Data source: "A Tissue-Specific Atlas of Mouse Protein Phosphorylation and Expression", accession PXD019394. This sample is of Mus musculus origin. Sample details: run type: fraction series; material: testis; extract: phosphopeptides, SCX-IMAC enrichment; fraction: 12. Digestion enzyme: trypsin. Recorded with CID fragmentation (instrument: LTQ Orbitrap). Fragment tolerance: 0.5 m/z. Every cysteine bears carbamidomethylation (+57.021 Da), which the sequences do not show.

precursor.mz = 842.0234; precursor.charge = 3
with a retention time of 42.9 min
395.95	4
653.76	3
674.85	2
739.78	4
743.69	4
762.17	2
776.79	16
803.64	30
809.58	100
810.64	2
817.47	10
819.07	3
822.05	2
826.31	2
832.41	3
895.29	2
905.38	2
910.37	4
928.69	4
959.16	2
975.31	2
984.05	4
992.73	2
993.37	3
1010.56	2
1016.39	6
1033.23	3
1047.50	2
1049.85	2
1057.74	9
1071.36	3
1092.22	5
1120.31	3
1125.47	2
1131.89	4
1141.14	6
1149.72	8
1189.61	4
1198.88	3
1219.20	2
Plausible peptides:
1. KDSEEGEES(+79.97)FSSVQDDLSKAEK | 0.60
2. KDS(+79.97)EEGEESFSSVQDDLSKAEK | 0.25
3. KDSEEGEESFS(+79.97)SVQDDLSKAEK | 0.10
Taxon: Mus musculus
Peaks accounted for, taking the likeliest candidate:
- 395.95: y7 2+
- 905.38: y8
- 1071.36: b9
- 762.17: y14-H3PO4 2+
- 984.05: y18-H3PO4 2+
- 1092.22: y20-H3PO4 2+
- 1149.72: y21-H3PO4 2+
- 1120.31: b10-H3PO4
- 819.07: b15-H3PO4 2+
- 809.58: parent-H3PO4 3+